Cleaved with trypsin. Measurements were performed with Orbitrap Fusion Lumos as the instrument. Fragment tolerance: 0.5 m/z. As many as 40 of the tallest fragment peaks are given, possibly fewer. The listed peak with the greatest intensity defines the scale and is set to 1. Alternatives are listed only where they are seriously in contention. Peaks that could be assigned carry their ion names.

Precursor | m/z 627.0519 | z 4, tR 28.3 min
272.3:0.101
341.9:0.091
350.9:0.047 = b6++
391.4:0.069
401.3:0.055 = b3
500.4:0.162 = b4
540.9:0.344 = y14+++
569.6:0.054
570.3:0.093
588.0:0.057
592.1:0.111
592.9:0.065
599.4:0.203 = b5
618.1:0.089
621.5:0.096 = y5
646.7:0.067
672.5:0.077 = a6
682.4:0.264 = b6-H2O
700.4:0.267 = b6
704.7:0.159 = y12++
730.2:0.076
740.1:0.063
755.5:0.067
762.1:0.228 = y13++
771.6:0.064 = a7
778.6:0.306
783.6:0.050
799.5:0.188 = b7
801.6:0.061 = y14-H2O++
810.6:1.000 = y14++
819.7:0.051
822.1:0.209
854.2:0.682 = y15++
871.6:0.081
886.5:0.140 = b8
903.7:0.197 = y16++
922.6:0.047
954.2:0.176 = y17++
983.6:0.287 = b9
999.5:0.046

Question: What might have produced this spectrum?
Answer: REDVVTVSPDDTVREADAVM[+15.9949]ER (very high, 99%)

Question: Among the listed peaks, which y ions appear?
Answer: y5, y12, y13, y14, y15, y16 and y17.

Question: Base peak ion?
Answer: The ion y14++ accounts for m/z 810.6: the last 14 residues (PDDTVREADAVMER), charge 2+.

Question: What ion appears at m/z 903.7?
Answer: The peak at m/z 903.7 is the ion y16++, which here means the last 16 residues (VSPDDTVREADAVMER), charge 2+.